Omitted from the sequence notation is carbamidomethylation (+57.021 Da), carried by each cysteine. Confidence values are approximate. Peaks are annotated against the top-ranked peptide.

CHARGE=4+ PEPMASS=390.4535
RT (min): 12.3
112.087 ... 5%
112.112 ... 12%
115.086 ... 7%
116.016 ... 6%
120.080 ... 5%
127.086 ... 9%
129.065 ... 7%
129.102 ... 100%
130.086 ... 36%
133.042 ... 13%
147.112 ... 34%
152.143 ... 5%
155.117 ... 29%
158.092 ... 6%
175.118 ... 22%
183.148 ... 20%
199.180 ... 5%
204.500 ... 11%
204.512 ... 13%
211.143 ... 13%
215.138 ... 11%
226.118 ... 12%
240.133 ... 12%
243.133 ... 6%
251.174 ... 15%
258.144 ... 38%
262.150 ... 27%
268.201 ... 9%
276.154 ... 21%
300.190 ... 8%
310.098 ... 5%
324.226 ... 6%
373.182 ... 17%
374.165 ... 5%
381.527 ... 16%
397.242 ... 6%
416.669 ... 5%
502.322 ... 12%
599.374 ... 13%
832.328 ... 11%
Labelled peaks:
147.112	y_1 +K
276.154	y_2 +E
502.322	y_4 +LL
599.374	y_5 +P
300.190	y_5++
268.201	b_2 +[+26.0157]-LK
397.242	b_3 +E
832.328	b_6 +CCD
416.669	b_6++
129.102	y_1-H2O
130.086	y_1-NH3
258.144	y_2-H2O
251.174	b_2-NH3
112.112	a_1
324.226	int PLL
133.042	imm C(cam)
Ranked matches:
1) [+26.0157]-LKECCDKPLLEK | 85%
2) something else | 15%
Theoretical neutral mass: 1557.7895 Da
Mass error: -2.9 ppm
Bond coverage: 7 of 11
Protein: Albumin (ALB, P02769)
Residues: 298-309

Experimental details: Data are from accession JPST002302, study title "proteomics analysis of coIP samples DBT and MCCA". The sample was taken from Mus musculus. The sample: genotype: wild type; treatment: anti-DBT antibody pull-down. The peptides come from proteins digested with trypsin. MS/MS on Q Exactive, fragmentation by HCD.